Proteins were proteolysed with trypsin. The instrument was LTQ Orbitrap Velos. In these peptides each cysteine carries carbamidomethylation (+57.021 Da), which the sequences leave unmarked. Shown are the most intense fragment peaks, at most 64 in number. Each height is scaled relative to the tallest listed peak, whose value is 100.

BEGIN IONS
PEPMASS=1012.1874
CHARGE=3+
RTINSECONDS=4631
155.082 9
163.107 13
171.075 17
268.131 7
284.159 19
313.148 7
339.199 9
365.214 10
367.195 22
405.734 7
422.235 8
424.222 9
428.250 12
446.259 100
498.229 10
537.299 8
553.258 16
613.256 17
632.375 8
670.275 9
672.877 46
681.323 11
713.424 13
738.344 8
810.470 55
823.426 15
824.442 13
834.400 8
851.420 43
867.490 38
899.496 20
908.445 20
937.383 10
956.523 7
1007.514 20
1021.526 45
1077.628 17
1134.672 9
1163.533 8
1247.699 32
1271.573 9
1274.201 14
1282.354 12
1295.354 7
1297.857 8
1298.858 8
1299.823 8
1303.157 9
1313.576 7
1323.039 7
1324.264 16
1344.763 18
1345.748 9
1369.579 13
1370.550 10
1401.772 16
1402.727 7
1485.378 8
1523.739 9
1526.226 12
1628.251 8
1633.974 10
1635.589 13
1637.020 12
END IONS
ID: GIP[Oxidation]GPVGEQGLP[Oxidation]GAAGQDGPP[Oxidation]GPLGPP[Oxidation]GLP[Oxidation]GLK (speculative, 35%)
Observed mass: 3033.540 Da
Peak labels:
internal GP: 155.082
internal P[Oxidation]G: 171.075
b3: 284.159
internal P[Oxidation]GAA: 313.148
internal P[Oxidation]GPV: 367.195
y8²⁺: 405.734
internal P[Oxidation]GAAGQ: 498.229
b6: 537.299
internal P[Oxidation]GPVGE: 553.258
y14²⁺: 672.877
y7: 713.424
y8: 810.470
a9: 823.426
b9-NH3: 834.400
b9: 851.420
y9: 867.490
b10: 908.445
y22²⁺: 1007.514
b11: 1021.526
y11: 1077.628
y13: 1247.699
y14: 1344.763
y15: 1401.772